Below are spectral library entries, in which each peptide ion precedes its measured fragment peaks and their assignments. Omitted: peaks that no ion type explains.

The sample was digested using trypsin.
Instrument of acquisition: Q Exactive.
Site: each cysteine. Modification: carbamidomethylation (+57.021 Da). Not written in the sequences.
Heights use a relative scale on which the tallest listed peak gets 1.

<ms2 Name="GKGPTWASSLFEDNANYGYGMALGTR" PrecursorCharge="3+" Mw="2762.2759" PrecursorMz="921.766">
<mz>226.119 230.078 249.124 277.120 333.189 392.144 423.236 429.248 446.273 517.311 609.318 627.327 648.351 698.366 705.373 785.401 868.435 872.425 908.430 925.459 985.512 1088.521 1132.589 1185.537 1202.565 1261.635 1273.604 1387.648 1502.678</mz>
<intensity>0.01 0.01 0.01 0.04 0.08 0.04 0.01 0.01 0.08 0.10 0.01 0.03 0.04 0.07 0.42 0.02 0.22 0.01 0.03 1.00 0.07 0.45 0.02 0.05 0.45 0.01 0.11 0.04 0.01</intensity>
<annotation>"b3-NH3" "internal DN" "internal FE-CO" "internal FE" "y3" "internal FED" "b5-H2O" "y4-NH3" "y4" "y5" "b6-H2O" "b6" "y6" "b7" "y7" "b8" "y8" "b9" "y9-NH3" "y9" "b10" "y10" "b11" "y11-NH3" "y11" "b12" "y12" "y13" "y14"</annotation>
</ms2>
Reliability: secure, 99%

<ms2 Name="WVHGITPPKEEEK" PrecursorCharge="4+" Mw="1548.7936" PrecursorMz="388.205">
<mz>102.055 110.071 129.102 130.086 147.112 159.091 258.144 276.154 294.154 323.208 409.219 516.229 534.238 581.290 662.333 759.385 856.438 1264.650</mz>
<intensity>0.17 0.52 1.00 0.36 0.41 0.73 0.27 0.13 0.11 0.10 0.10 0.16 0.21 0.08 0.17 0.75 0.73 0.20</intensity>
<annotation>"imm E" "imm H" "y1-H2O" "y1-NH3" "y1" "imm W" "y2-H2O" "y2" "internal VHG" "internal PPK" "internal HGIT" "y4-H2O" "y4" "internal PPKEE" "y5" "y6" "y7" "y11"</annotation>
</ms2>
Reliability: secure, 99%

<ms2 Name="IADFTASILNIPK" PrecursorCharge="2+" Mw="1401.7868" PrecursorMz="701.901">
<mz>120.081 129.102 130.086 147.112 157.133 173.092 173.128 185.128 200.139 201.122 221.128 226.154 228.134 231.112 235.107 244.165 249.123 263.102 272.159 300.154 341.217 346.139 357.248 364.148 385.244 428.250 435.186 471.290 584.379 784.491 855.527 956.572 1218.673</mz>
<intensity>0.91 0.24 0.13 0.22 0.64 0.05 0.09 0.54 0.04 0.13 0.06 0.15 0.24 0.15 0.33 1.00 0.10 0.08 0.04 0.63 0.18 0.18 0.14 0.09 0.03 0.14 0.11 0.13 0.18 0.21 0.24 0.15 0.07</intensity>
<annotation>"imm F" "y1-H2O" "y1-NH3" "y1" "a2" "internal TA" "internal SI-CO" "b2" "internal LN-CO" "internal SI" "internal FT-CO" "y2-H2O" "internal LN" "internal FT-H2O" "internal DF-CO" "y2" "internal FT" "internal DF" "a3" "b3" "internal ILN" "internal DFT-H2O" "y3" "internal DFT" "internal ASIL" "internal SILN" "internal ADFT" "y4" "y5" "y7" "y8" "y9" "y11"</annotation>
</ms2>
Reliability: secure, 99%